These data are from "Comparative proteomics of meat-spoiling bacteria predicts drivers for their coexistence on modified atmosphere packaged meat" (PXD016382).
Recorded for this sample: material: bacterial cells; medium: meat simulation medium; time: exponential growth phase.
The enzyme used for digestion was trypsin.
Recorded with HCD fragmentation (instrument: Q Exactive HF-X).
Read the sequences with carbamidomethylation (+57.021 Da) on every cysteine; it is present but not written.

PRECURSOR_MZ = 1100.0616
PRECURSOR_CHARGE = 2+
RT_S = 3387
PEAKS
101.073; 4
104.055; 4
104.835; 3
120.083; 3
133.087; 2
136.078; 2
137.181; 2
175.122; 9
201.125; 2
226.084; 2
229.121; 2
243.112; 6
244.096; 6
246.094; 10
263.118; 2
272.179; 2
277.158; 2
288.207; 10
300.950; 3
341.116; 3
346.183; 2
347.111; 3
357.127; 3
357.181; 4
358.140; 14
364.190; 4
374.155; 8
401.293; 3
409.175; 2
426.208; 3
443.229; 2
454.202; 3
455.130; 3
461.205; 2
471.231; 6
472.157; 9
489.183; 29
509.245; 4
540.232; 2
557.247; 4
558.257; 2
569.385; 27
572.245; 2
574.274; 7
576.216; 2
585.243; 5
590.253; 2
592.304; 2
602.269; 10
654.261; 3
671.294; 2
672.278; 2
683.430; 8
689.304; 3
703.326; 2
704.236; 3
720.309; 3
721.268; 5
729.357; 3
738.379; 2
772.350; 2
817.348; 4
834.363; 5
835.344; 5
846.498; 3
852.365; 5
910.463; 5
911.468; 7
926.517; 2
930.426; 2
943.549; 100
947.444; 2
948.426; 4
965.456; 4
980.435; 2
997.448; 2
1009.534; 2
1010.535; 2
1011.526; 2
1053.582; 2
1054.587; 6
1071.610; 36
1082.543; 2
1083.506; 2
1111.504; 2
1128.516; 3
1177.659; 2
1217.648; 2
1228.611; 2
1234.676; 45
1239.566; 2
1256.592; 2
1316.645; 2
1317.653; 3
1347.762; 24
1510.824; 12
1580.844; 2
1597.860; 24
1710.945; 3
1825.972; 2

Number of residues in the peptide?
Its length is 18 residues.

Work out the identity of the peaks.
| m/z | ion |
|---|---|
| 175.122 | y1 |
| 288.207 | y2 |
| 401.293 | y3 |
| 569.385 | y5 |
| 683.430 | y6 |
| 846.498 | y7 |
| 943.549 | y8 |
| 1071.610 | y9 |
| 1234.676 | y10 |
| 1347.762 | y11 |
| 1510.824 | y12 |
| 1597.860 | y13 |
| 1710.945 | y14 |
| 1825.972 | y15 |
| 246.094 | b2 |
| 374.155 | b3 |
| 489.183 | b4 |
| 602.269 | b5 |
| 689.304 | b6 |
| 852.365 | b7 |
| 965.456 | b8 |
| 1128.516 | b9 |
| 926.517 | y8-NH3 |
| 1054.587 | y9-NH3 |
| 1217.648 | y10-NH3 |
| 1580.844 | y13-NH3 |
| 357.127 | b3-NH3 |
| 472.157 | b4-NH3 |
| 585.243 | b5-NH3 |
| 671.294 | b6-H2O |
| 672.278 | b6-NH3 |
| 834.363 | b7-H2O |
| 835.344 | b7-NH3 |
| 947.444 | b8-H2O |
| 948.426 | b8-NH3 |
| 574.274 | a5 |
| 201.125 | internal IS |
| 229.121 | internal DI |
| 243.112 | internal NQ |
| 244.096 | internal QD |
| 277.158 | internal YL |
| 346.183 | internal ISY-H2O |
| 357.181 | internal QDI |
| 358.140 | internal NQD |
| 364.190 | internal ISY |
| 101.073 | imm. Q |
| 104.055 | imm. M |
| 136.078 | imm. Y |

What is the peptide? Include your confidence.
MNQDISYLYQPYNPAILR
Posterior probability: 99%

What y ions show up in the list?
y1, y2, y3, y5, y6, y7, y8, y9, y10, y11, y12, y13, y14 and y15.